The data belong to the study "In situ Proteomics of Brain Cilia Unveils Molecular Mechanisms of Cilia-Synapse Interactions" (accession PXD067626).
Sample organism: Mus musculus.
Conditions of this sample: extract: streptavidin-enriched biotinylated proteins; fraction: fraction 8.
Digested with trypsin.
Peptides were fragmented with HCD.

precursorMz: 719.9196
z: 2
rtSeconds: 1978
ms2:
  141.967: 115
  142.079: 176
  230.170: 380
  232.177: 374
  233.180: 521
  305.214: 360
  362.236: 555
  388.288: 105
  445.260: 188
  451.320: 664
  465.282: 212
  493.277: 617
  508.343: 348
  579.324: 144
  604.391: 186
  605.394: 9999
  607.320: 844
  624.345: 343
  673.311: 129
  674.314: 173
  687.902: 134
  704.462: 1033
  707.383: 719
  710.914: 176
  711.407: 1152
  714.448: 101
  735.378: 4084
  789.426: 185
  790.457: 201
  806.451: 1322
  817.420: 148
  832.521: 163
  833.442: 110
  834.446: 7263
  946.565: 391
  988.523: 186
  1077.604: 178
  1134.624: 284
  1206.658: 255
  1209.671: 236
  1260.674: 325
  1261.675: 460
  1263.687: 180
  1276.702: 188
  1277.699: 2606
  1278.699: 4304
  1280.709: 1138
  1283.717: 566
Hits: {"(tmtpro)-GMNQVPGK(tmtpro)": "near certain, 99%"}
Modified residues: a TMTpro tag on the N-terminus and a TMTpro tag on K8; Formula: C50[13C]14H109N13[15N]4O17S; Theoretical neutral mass: 1437.8259 Da; Mass error: -0.9 ppm; Matched intensity: 69%; Protein: WD repeat-containing protein 91 (Wdr91, Q7TMQ7); Organism: Mus musculus; Precursor neutral mass: 1437.825 Da
Identified fragments:
305.214	whole tag
362.236	b1
451.320	y1
465.282	a2
493.277	b2
508.343	y2
579.324	a3
605.394	y3
607.320	b3
704.462	y4
707.383	a4
710.914	precursor-H2O^2
711.407	precursor-NH3^2
735.378	b4
806.451	a5
817.420	b5-NH3
832.521	y5
834.446	b5
946.565	y6
988.523	b7
1077.604	y7